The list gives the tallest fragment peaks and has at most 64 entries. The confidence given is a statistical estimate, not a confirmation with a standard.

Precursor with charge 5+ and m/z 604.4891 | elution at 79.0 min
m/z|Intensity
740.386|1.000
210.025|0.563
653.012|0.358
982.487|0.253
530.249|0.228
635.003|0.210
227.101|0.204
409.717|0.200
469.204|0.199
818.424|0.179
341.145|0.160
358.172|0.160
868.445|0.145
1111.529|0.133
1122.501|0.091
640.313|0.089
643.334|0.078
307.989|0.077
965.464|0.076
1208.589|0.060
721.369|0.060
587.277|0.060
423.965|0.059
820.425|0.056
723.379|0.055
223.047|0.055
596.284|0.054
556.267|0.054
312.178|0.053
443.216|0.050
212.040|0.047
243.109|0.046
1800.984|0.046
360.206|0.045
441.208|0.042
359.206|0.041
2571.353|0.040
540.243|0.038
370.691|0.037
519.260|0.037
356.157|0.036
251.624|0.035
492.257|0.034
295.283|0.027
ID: GGSATTAEQKQQNQFYAPENQPISMHR, high
Mods: none
Formula: C127H196N40O44S
Calculated monoisotopic mass: 3017.4050 Da
Precursor mass error: +1.4 ppm
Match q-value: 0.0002
Residues whose order the peaks leave open: G1-Y16, H26-R27
Labelled peaks: 312.18 y2, 443.22 y3, 530.25 y4, 643.33 y5, 740.39 y6, 868.45 y7, 982.49 y8, 1111.53 y9, 556.27 y9++, 1208.59 y10, 640.31 y11++, 965.46 y8-NH3, 596.28 y10-NH3++, 356.16 b5-H2O, 227.10 int(PE), 243.11 int(QN), 341.15 int(PEN), 469.20 int(PENQ)

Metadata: Species in the dataset: Leishmania tarentolae and Trypanosoma cruzi cruzi. The proteins were cleaved with trypsin. Data were collected on Q Exactive.